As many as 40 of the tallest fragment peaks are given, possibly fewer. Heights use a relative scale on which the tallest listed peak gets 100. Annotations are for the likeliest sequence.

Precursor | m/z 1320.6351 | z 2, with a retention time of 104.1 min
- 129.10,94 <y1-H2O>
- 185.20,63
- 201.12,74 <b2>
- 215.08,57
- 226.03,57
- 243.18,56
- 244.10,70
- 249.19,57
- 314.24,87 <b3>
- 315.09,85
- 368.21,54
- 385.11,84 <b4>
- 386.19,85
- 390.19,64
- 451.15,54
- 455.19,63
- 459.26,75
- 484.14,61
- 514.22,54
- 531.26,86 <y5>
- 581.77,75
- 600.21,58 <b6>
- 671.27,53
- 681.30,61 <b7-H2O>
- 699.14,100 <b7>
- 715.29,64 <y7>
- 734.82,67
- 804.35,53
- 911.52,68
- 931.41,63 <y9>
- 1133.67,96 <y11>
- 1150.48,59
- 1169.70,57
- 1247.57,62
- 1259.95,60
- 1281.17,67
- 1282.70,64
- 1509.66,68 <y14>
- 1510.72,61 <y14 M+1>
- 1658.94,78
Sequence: SLIASQVWDMNFDSDTN[+0.9840]AIDVAVK
Confidence: 0.85
Could also be: none
Modified residues: deamidation on N17
Chemical formula: C115H178N28O41S
Error: +5.0 ppm
Matched intensity: 37%
Bonds covered: 10 of 23
Precursor neutral mass: 2639.256 Da

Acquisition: Protease: trypsin. Fragment spectra were generated by HCD and measured on Orbitrap Fusion. The fragment scans are low resolution (about ±0.5 m/z).